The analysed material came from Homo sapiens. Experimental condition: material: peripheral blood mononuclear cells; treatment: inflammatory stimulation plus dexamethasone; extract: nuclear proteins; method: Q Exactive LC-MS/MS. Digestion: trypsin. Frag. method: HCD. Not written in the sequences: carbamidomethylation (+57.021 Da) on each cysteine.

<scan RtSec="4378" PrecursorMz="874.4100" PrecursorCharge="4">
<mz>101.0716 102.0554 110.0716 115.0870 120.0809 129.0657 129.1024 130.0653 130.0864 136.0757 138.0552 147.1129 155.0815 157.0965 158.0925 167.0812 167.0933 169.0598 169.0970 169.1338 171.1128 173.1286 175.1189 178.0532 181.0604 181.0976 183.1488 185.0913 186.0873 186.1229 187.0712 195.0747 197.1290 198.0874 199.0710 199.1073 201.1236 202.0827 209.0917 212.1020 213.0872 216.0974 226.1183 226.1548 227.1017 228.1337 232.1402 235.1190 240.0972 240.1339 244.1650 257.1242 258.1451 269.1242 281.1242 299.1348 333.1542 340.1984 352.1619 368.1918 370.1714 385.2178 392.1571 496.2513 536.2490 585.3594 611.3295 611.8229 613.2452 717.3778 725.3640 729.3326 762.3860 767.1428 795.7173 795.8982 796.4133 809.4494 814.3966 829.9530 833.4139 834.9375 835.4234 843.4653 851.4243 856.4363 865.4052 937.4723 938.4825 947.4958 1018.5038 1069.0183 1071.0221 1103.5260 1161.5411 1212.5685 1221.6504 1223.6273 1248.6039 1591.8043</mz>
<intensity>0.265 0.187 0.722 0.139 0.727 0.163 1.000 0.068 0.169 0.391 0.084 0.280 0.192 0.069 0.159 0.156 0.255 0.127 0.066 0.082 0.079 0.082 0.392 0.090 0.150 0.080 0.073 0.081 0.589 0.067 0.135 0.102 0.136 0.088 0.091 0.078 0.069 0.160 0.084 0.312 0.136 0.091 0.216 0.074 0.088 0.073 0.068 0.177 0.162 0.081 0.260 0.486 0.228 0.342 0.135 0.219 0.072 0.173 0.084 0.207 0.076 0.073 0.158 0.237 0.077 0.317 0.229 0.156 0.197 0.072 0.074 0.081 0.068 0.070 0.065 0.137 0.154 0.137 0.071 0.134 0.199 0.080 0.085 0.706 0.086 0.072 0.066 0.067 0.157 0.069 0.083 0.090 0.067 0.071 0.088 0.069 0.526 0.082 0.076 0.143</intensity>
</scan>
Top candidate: NAAFGQSGGAGSDSNSPGNVQPNSAPSVESHPVLEK picked at isotope +1
Confidence: very low
Close rivals: NAAFGQSGGAGSDSNSPGNVQPN(deam)SAPSVESHPVLEK (very low)
Observed mass: 3493.611 Da (M+1 peak)
Explained peaks, assuming the first: 101.0716 = Imm-Q, 102.0554 = Imm-E, 110.0716 = Imm-H, 120.0809 = Imm-F, 129.1024 = y1-H2O, 130.0864 = y1-NH3, 147.1129 = y1, 158.0925 = a2, 169.0598 = b2-NH3, 186.0873 = b2, 198.0874 = AGS-H2O internal, 202.0827 = SGG internal, 216.0974 = AGS internal, 240.0972 = b3-NH3, 257.1242 = b3, 258.1451 = y2-H2O, 269.1242 = PGN internal, 281.1242 = NSP-H2O internal, 299.1348 = NSP internal, 333.1542 = FGQ internal, 368.1918 = PGNV internal, 370.1714 = PNSA internal, 496.2513 = PGNVQ internal, 585.3594 = y5, 611.3295 = y11^2+, 795.8982 = y15^2+, 809.4494 = y7, 851.4243 = y16-NH3^2+, 938.4825 = y8, 1103.5260 = y34^3+, 1221.6504 = y11